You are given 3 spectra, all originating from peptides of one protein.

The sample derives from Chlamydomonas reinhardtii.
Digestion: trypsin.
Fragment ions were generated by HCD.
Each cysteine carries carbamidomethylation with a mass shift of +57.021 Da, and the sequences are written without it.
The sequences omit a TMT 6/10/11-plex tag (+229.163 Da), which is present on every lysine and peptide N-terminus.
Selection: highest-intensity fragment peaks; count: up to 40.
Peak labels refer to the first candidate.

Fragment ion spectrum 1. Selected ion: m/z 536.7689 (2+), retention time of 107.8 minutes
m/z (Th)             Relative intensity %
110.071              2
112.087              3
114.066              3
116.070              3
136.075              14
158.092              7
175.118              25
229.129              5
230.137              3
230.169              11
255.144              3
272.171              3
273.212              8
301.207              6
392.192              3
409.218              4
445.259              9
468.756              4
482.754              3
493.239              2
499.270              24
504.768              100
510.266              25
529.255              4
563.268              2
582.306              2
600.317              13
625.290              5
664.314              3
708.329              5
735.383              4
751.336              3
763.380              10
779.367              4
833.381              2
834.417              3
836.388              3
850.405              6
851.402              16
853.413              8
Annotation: 175.118 y1 +R, 409.218 y3 +YA, 510.266 y4 +T, 625.290 y5 +D, 301.207 b1 +A, 563.268 b3 +M[+15.9949]D, 664.314 b4 +T, 158.092 y1-NH3, 229.129 y2-NH3, 392.192 y3-NH3, 493.239 y4-NH3, 708.329 y6-CH4SO, 499.270 b3-CH4SO, 600.317 b4-CH4SO, 763.380 b5-CH4SO, 834.417 b6-CH4SO, 273.212 a1, 504.768 precursor-CH4SO²⁺, 112.087 immonium R-NH3, 136.075 immonium Y, 230.169 tag ion
Top hit: AM[+15.9949]DTYAR, probability 0.99

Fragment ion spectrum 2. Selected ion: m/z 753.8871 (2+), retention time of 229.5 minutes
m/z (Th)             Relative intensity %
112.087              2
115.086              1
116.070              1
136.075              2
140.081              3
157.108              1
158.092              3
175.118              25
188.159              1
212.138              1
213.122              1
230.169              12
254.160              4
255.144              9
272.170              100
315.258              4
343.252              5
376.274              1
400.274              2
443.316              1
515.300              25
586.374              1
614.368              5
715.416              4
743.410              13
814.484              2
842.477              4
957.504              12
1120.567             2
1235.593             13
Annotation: 175.118 y1 +R, 272.170 y2 +P, 343.252 b1 +L, 400.274 b2 +G, 515.300 b3 +D, 614.368 b4 +V, 743.410 b5 +E, 842.477 b6 +V, 957.504 b7 +D, 1120.567 b8 +Y, 1235.593 b9 +D, 157.108 y1-H2O, 158.092 y1-NH3, 254.160 y2-H2O, 255.144 y2-NH3, 315.258 a1, 586.374 a4, 715.416 a5, 814.484 a6, 112.087 immonium R-NH3, 136.075 immonium Y, 230.169 tag ion
Top hit: LGDVEVDYDPR, probability 0.99

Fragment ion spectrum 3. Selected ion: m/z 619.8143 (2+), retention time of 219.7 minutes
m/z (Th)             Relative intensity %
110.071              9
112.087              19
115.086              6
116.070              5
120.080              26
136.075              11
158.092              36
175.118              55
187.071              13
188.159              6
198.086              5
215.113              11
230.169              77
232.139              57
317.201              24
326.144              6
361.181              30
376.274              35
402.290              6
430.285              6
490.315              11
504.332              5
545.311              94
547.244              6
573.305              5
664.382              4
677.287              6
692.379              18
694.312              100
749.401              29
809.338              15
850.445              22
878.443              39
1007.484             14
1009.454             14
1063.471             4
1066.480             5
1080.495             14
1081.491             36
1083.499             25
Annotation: 175.118 y1 +R, 232.139 y2 +G, 361.181 y3 +E, 547.244 y5 +GE, 694.312 y6 +F, 809.338 y7 +D, 317.201 b1 +S, 430.285 b2 +L, 545.311 b3 +D, 692.379 b4 +F, 749.401 b5 +G, 878.443 b6 +E, 1007.484 b7 +E, 158.092 y1-NH3, 215.113 y2-NH3, 677.287 y6-NH3, 402.290 a2, 664.382 a4, 850.445 a6, 187.071 internal GE, 112.087 immonium R-NH3, 120.080 immonium F, 230.169 tag ion
Top hit: SLDFGEEGR, probability 0.99

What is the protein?
AAA+ ATPase domain-containing protein (CHLRE_06g265950v5, A0A2K3DN16).